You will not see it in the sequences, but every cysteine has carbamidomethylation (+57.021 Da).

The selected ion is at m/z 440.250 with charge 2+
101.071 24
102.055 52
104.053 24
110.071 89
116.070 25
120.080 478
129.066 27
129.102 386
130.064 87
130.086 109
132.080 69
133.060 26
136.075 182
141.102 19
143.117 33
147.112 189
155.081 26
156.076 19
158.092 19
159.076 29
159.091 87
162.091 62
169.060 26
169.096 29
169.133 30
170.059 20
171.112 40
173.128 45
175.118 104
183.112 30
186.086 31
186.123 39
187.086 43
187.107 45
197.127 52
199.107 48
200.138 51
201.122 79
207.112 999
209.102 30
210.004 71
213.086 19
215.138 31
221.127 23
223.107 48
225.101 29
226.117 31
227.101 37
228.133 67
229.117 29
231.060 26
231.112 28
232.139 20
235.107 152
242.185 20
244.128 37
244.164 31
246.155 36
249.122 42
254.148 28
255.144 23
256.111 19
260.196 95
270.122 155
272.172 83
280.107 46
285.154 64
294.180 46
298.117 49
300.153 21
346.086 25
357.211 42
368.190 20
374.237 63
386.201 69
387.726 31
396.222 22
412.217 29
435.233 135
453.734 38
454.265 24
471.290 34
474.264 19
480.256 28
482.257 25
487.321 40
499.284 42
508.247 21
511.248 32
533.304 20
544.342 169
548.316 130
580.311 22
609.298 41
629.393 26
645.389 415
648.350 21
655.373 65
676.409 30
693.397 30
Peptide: SFTGLNLK (confidence 0.99)
Molecular formula: C40H66N10O12
Calculated mass: 878.4862 Da
Intensity explained: 53%
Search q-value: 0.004
From protein: Aspartate aminotransferase (LOC116291719, A0A6P8HQA5)
Position in protein: 362-369
Observed mass: 878.485 Da
Residues whose order the peaks leave open: S1-F2
Marked peaks: imm. F 120.08 | y1-H2O 129.10 | y1-NH3 130.09 | internal GL-CO 143.12 | y1 147.11 | internal TG 159.08 | internal GL 171.11 | internal LN-CO 200.14 | a2 207.11 | internal FT-CO 221.13 | internal LN 228.13 | internal FT-H2O 231.11 | b2 235.11 | y2-H2O 242.19 | y4++ 244.16 | internal FT 249.12 | y2 260.20 | internal GLN 285.15 | y3-NH3 357.21 | y3 374.24 | internal TGLN 386.20 | y7-H2O++ 387.73 | y4 487.32 | y5 544.34 | y6 645.39

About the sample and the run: This sample is of Actinia fragacea origin. The sample: extract: SDT buffer protein extract, trypsin digest. Digestion: trypsin. The spectra come from Q Exactive HF, and fragmentation was by HCD.